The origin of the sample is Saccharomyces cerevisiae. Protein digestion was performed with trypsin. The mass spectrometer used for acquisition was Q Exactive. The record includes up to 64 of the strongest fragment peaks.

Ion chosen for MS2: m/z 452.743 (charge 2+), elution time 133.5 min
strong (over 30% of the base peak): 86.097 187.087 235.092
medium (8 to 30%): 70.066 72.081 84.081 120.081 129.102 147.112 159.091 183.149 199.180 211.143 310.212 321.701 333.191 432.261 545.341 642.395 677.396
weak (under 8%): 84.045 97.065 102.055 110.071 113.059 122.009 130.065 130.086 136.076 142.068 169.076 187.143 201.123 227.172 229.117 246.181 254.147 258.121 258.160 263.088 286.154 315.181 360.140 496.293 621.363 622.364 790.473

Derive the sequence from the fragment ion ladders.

The 2+ precursor at m/z 452.743 corresponds to a neutral mass of 903.471 Da.

y ions: C-terminus first, starting mass water plus a proton (19.018):
y1 147.112: +128.094 = K
y2 333.191: +186.079 = W
y3 432.261: +99.070 = V
y4 545.341: +113.080 = L/I
y5 642.395: +97.054 = P
Last y -> MH+ (whole peptide): 262.08 = perhaps C(+45.99) + L/I, or D + F, or M + M (order unknown)

b ladder, starting at 1.007 for a proton, read from the N-terminus:
b2 263.088: +262.081 = perhaps C(+45.99) + L/I, or D + F, or D + M(+15.99), or M + M (order unknown)
b3 360.140: +97.052 = P

From these steps alone: [gap 262.081]PLVWK. Read L as L or I.

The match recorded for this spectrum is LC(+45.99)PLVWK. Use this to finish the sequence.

LC(+45.99) accounts for the 262.081 gap (calc. 262.081).
Total: 903.471 Da calculated, 903.471 Da from the precursor.

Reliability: almost certain, 99%
Fragment ions: y1 147.112 | y2 333.191 | y3 432.261 | y4 545.341 | y5 642.395 | y5++ 321.701 | b2 263.088 | b3 360.140 | y1-H2O 129.102 | y1-NH3 130.086 | y2-H2O 315.181 | a2 235.092 | PL-CO internal 183.149 | PL internal 211.143 | VW-CO internal 258.160 | VW internal 286.154 | PLV internal 310.212 | PLVW internal 496.293 | imm. P 70.066 | imm. V 72.081 | imm. K-NH3 84.081 | imm. L/I 86.097 | imm. W 159.091